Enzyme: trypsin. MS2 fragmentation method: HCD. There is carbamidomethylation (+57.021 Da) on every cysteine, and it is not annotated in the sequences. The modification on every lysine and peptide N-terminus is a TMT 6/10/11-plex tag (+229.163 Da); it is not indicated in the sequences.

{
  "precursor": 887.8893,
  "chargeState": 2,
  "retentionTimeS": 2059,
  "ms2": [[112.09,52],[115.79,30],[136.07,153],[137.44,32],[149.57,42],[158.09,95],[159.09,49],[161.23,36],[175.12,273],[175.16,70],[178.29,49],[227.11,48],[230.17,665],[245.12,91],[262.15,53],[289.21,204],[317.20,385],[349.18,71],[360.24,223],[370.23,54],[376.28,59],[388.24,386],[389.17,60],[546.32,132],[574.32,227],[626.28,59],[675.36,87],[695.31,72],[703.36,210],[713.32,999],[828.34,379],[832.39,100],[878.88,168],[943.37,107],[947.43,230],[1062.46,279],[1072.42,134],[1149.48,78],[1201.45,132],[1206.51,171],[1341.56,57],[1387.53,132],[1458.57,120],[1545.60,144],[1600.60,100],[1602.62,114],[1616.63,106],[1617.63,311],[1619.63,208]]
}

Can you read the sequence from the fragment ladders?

The 2+ precursor ion, m/z 887.8893, has neutral mass 1773.764 Da.

y ions: C-terminus first, starting mass water plus a proton (19.018):
y1 175.12: +156.10 = R
y2 262.15: +87.03 = S
y3 349.18: +87.03 = S
y? 626.28: +277.10 = a gap that could be N + Y
y? 713.32: +87.04 = S
y? 828.34: +115.02 = D
y? 943.37: +115.03 = D
y? 1072.42: +129.05 = E
y? 1201.45: +129.03 = E
y? 1387.53: +186.08 = W
y? 1458.57: +71.04 = A
From the last y ion to the intact peptide (MH+): 316.20 = S with the terminal +229.16

b-ion ladder, read starting at the N-terminus, from a single proton (1.007):
b1 317.20: +316.19 = S with the terminal +229.16
b2 388.24: +71.04 = A
b3 574.32: +186.08 = W
b4 703.36: +129.04 = E
b5 832.39: +129.03 = E
b6 947.43: +115.04 = D
b7 1062.46: +115.03 = D
b8 1149.48: +87.02 = S
b9 1206.51: +57.03 = G

Joining the ladders at b 1206.51 and y 349.18: 220.09 = a gap that could be G + Y

Reading, N- to C-terminus: SAWEEDDSG<gap 220.09>SSR (unresolved stretches are given as masses).

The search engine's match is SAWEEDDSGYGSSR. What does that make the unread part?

YG accounts for the 220.09 gap (calc. 220.085).
Whole peptide: calculated 1773.764 Da, measured 1773.764.

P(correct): 0.99
Peak annotations:
112.09 → immonium R-NH3
136.07 → immonium Y
158.09 → y1-NH3
159.09 → immonium W
175.12 → y1
230.17 → whole tag
245.12 → y2-NH3
262.15 → y2
289.21 → a1
317.20 → b1
349.18 → y3
360.24 → a2
370.23 → b2-H2O
388.24 → b2
389.17 → y4-NH3
546.32 → a3
574.32 → b3
626.28 → y6
675.36 → a4
695.31 → y7-H2O
703.36 → b4
713.32 → y7
828.34 → y8
832.39 → b5
878.88 → parent-H2O++
943.37 → y9
947.43 → b6
1062.46 → b7
1072.42 → y10
1149.48 → b8
1201.45 → y11
1206.51 → b9
1387.53 → y12
1458.57 → y13